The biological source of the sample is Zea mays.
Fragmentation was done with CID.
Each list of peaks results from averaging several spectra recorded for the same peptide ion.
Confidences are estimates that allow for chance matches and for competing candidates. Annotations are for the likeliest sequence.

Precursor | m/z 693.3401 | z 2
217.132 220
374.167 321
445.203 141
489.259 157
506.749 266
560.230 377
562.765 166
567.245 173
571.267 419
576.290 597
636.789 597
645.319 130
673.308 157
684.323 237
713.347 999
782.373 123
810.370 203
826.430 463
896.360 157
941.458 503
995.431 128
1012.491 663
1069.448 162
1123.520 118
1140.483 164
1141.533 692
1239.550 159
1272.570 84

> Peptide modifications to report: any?
No.

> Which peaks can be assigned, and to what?
y7 (713.347) | y11 (1141.533) | y10 (1012.491) | y12 2+ (636.789) | y6 (576.290) | y9 (941.458) | y8 (826.430) | y11 2+ (571.267) | b5 (560.230) | b3 (374.167) | y10 2+ (506.749) | prec-H2O 2+ (684.323) | a2 (217.132) | b7 (810.370) | b11 (1140.483) | b10 (1069.448) | b12 (1239.550) | y5 (489.259) | b6 (673.308) | b4 (445.203) | a6 (645.319) | a7 (782.373) | y11-H2O (1123.520) | y12 (1272.570)

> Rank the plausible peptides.
LMEADIHSGDAVK
Reliability: 99%

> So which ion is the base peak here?
The identity of the m/z 713.347 peak is y7: the last 7 residues (HSGDAVK), charge 1+.

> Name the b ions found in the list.
b3, b4, b5, b6, b7, b10, b11 and b12.

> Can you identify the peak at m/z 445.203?
Ion b4 is the peak at m/z 445.203: the first 4 residues (LMEA), charge 1+.

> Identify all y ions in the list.
y5, y6, y7, y8, y9, y10, y11 and y12.